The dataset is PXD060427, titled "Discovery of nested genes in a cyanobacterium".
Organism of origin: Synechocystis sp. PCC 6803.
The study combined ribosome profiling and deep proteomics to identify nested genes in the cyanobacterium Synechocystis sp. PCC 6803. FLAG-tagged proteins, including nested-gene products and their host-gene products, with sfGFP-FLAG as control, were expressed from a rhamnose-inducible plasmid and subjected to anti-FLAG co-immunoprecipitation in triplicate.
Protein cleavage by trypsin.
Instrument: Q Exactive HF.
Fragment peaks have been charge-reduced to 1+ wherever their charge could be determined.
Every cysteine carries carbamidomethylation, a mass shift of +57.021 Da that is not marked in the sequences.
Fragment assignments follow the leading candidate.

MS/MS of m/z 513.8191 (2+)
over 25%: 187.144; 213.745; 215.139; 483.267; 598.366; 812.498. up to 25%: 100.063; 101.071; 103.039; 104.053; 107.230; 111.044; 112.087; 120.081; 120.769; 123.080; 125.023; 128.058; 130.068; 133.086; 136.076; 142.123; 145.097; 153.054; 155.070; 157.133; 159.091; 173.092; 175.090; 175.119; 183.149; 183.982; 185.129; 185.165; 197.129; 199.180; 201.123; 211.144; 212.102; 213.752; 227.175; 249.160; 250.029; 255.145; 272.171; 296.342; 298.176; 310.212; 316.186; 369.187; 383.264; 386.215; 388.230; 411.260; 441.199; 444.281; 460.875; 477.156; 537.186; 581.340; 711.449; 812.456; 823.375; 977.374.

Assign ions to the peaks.
y1 = 175.119 | y3 = 388.230 | y5 = 598.366 | y6 = 711.449 | y7 = 812.498 | b2 = 215.139 | b3 = 316.186 | y5-NH3 = 581.340 | b2-H2O = 197.129 | b3-H2O = 298.176 | b4-H2O = 411.260 | a2 = 187.144 | internal LP-CO = 183.149 | internal LP = 211.144 | internal PLV = 310.212 | immonium R-NH3 = 112.087

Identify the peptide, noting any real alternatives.
TITLPLVNR (very high, 99%)